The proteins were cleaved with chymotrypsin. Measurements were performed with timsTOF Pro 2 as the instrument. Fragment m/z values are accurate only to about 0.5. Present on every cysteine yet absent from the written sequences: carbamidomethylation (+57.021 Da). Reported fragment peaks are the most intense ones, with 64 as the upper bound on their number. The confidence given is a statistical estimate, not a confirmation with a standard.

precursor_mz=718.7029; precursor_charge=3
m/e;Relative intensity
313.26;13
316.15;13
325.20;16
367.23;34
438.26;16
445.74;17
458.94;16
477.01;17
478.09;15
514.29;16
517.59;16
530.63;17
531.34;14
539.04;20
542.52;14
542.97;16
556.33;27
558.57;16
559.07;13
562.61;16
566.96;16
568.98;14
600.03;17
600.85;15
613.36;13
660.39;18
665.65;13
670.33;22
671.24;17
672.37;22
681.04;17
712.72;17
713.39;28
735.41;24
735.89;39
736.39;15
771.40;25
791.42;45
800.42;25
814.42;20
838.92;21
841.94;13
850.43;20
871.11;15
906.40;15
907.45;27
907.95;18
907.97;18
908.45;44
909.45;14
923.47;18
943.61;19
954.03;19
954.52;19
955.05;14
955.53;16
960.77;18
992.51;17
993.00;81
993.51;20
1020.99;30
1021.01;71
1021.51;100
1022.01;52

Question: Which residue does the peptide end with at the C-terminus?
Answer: Tyrosine, symbol Y.

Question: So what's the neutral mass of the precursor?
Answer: First m/z − 1.00728, then × 3: 2153.087 Da.

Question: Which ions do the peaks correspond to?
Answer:
m/z 1021.51: y19++
m/z 367.23: y3+
m/z 907.45: y16++
m/z 556.33: b6+
m/z 771.40: b15++
m/z 735.41: y13++
m/z 850.43: y15++
m/z 992.51: y18++
m/z 514.29: y4+
m/z 438.26: b5-NH3+
m/z 613.36: y5+

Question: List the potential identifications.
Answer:
1. IGGLNTETNEKALEAVFGKY | secure

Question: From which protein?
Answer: RNA-binding motif protein, X chromosome (RBMX, P38159), residues 12 to 31.

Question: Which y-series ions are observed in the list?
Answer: y3, y4, y5, y13, y15, y16, y18 and y19.

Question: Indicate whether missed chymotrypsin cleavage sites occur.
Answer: Number missed: 3, directly after L4, L13 and F17.

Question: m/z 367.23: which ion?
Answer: At m/z 367.23: y3+, corresponding to the last 3 residues (GKY), charge 1+.